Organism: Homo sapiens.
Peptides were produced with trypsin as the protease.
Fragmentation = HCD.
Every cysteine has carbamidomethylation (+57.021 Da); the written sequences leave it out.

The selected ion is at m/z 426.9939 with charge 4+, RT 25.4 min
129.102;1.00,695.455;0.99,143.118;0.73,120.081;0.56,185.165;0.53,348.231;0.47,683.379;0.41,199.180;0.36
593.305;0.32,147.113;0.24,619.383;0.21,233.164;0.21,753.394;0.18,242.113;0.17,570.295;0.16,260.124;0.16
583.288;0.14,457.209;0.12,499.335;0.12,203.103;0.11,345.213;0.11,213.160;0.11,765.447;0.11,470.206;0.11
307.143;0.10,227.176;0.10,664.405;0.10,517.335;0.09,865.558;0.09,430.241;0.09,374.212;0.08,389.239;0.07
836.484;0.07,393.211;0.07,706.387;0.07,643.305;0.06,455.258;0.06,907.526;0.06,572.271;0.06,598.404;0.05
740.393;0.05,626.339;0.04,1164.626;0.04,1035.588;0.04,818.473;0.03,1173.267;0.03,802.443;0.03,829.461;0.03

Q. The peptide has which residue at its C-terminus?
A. K = lysine.

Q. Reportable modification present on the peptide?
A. Modifications to report: none.

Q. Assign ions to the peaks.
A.
y1 +K	147.113
y3 +LE	389.239
y4 +K	517.335
y5 +F	664.405
y6 +T	765.447
y7 +A	836.484
y8 +A	907.526
y9 +Q	1035.588
y10 +E	1164.626
y12^3 +AK	455.258
b2 +LL	227.176
y1-H2O	129.102
y7-H2O	818.473
a2	199.180
F immonium	120.081

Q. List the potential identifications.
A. LLDAKEQAATFKLEK (almost certain)

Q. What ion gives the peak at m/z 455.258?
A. The peak at m/z 455.258 belongs to y12^3, i.e. the last 12 residues (AKEQAATFKLEK), charge 3+.

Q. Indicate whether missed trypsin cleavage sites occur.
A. Missed cleavages: 2; C-terminal to K5 and K12.